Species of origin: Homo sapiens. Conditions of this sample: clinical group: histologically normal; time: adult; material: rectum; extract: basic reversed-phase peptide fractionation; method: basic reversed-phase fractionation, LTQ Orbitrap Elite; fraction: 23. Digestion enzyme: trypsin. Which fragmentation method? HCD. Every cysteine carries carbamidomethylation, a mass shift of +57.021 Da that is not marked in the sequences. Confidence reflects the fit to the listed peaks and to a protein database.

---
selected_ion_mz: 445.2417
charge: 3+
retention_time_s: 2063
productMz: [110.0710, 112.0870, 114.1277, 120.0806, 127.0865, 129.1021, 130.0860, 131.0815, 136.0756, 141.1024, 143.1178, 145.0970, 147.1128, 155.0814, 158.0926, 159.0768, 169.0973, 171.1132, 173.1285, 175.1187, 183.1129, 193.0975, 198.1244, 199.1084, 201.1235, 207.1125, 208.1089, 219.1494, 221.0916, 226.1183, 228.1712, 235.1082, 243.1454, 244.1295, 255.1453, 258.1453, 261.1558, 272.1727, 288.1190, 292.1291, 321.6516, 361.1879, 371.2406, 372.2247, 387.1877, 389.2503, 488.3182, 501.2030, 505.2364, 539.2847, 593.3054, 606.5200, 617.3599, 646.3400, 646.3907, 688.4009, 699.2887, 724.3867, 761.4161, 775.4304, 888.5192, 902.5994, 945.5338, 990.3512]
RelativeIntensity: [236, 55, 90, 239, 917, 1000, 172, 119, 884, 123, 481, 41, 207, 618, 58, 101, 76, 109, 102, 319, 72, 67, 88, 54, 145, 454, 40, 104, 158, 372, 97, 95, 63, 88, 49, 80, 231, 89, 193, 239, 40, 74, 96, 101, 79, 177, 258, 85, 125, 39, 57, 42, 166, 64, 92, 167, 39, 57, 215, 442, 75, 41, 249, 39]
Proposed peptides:
- GPAYGLSAEVKNK	0.99
Chemical formula: C59H96N16O19
Precursor mass error: -0.4 ppm
Matched intensity: 80%
Bond coverage: 11 of 12
Source protein: Calponin-1 (CNN1, P51911)
Species: Homo sapiens
Assignments:
m/z 127.0865: a2
m/z 129.1021: y1-H2O
m/z 130.0860: y1-NH3
m/z 131.0815: y2++
m/z 136.0756: Imm-Y
m/z 141.1024: internal PA-CO
m/z 143.1178: internal GL-CO
m/z 147.1128: y1
m/z 155.0814: b2
m/z 159.0768: internal SA
m/z 169.0973: internal PA
m/z 171.1132: internal GL
m/z 173.1285: internal LS-CO
m/z 183.1129: internal LS-H2O
m/z 193.0975: internal YG-CO
m/z 198.1244: a3
m/z 201.1235: internal LS
m/z 207.1125: internal AY-CO
m/z 208.1089: b3-H2O
m/z 221.0916: internal YG
m/z 226.1183: b3
m/z 228.1712: internal VK
m/z 235.1082: internal AY
m/z 243.1454: y2-H2O
m/z 244.1295: y2-NH3
m/z 258.1453: internal GLS
m/z 261.1558: y2
m/z 288.1190: internal SAE
m/z 292.1291: internal AYG
m/z 371.2406: y3-H2O
m/z 372.2247: y3-NH3
m/z 387.1877: internal SAEV
m/z 389.2503: y3
m/z 488.3182: y4
m/z 617.3599: y5
m/z 688.4009: y6
m/z 775.4304: y7
m/z 888.5192: y8
m/z 945.5338: y9